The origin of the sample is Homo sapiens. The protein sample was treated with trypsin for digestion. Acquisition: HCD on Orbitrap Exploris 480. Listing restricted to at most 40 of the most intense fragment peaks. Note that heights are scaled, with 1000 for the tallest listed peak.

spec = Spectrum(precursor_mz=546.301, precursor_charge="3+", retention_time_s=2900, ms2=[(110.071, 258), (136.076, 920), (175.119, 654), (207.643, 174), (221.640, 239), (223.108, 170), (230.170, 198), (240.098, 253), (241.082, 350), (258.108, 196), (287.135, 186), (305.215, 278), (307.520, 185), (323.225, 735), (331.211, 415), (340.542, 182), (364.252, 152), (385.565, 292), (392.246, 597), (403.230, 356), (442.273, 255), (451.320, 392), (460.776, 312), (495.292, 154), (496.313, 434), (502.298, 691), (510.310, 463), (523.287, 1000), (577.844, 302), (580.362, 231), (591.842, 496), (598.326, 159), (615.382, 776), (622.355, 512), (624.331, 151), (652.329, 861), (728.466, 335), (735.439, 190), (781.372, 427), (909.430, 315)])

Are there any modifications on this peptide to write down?
Yes, modified as follows: a TMTpro tag on the N-terminus.

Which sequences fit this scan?
[+304.2071]-SMEEQLLVVER
Estimated confidence: 0.99

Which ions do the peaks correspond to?
175.12: y(1) | 240.10: EQ-H2O internal | 258.11: EQ internal | 287.14: y(2)-NH3 | 305.22: cleaved tag | 364.25: a(1) | 392.25: b(1) | 403.23: y(3) | 495.29: a(2) | 502.30: y(4) | 523.29: b(2) | 615.38: y(5) | 624.33: a(3) | 652.33: b(3) | 728.47: y(6) | 781.37: b(4) | 909.43: b(5)

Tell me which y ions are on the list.
y1, y3, y4, y5 and y6.

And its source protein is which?
Nucleolar protein 14 (NOP14, P78316), residues 443 to 453.

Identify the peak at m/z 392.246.
Ion b(1) is the peak at m/z 392.246: the first residue (S), charge 1+.